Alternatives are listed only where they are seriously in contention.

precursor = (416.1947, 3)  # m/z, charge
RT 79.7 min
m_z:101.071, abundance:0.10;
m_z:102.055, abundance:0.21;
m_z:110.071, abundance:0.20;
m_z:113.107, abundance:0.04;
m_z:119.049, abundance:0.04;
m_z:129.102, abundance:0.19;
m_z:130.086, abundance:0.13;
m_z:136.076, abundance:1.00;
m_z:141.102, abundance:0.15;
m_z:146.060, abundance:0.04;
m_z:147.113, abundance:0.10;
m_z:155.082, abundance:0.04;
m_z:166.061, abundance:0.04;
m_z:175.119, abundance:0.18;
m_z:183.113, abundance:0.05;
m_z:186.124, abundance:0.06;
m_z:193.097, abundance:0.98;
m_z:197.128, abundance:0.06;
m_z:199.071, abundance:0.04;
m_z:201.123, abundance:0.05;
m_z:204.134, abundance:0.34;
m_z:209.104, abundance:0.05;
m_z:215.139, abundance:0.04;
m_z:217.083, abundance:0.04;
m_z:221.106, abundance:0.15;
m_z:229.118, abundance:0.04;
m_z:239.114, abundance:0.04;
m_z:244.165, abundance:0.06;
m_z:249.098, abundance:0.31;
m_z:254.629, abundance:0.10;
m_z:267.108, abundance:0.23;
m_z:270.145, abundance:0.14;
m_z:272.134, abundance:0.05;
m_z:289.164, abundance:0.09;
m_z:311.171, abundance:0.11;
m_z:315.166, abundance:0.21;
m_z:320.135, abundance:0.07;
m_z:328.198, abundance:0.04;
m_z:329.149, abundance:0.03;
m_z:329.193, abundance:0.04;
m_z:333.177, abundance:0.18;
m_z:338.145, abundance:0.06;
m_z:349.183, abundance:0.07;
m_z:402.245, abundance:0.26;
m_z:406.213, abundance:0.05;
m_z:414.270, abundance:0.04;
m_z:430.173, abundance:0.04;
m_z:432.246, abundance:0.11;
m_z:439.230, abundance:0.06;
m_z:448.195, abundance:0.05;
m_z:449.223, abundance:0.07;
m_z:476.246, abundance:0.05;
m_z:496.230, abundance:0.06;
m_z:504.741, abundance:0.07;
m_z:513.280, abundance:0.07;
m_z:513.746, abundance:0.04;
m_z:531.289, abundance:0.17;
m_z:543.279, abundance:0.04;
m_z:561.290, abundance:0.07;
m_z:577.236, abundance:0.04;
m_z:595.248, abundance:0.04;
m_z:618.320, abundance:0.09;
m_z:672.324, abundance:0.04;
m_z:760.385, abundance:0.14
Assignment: GYEHAQEVE[+57.0215]K, likely
Assigned peaks: imm. Q (101.071), imm. E (102.055), imm. H (110.071), y1-H2O (129.102), y1-NH3 (130.086), imm. Y (136.076), y1 (147.113), a2 (193.097), internal EV-CO (201.123), internal HA (209.104), internal EV (229.118), internal EH-CO (239.114), internal EH-H2O (249.098), internal EH (267.108), y2-H2O (315.166), internal EHA-H2O (320.135), internal AQE (329.149), y2 (333.177), internal EHA (338.145), internal YEH (430.173), y3 (432.246), y7++ (449.223), y8-H2O++ (504.741), y8++ (513.746), y4-H2O (543.279), y4 (561.290), y5-NH3 (672.324), y6 (760.385)

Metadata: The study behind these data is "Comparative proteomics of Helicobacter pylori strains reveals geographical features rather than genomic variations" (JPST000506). The sample: organism: Helicobacter pylori. Digested with trypsin.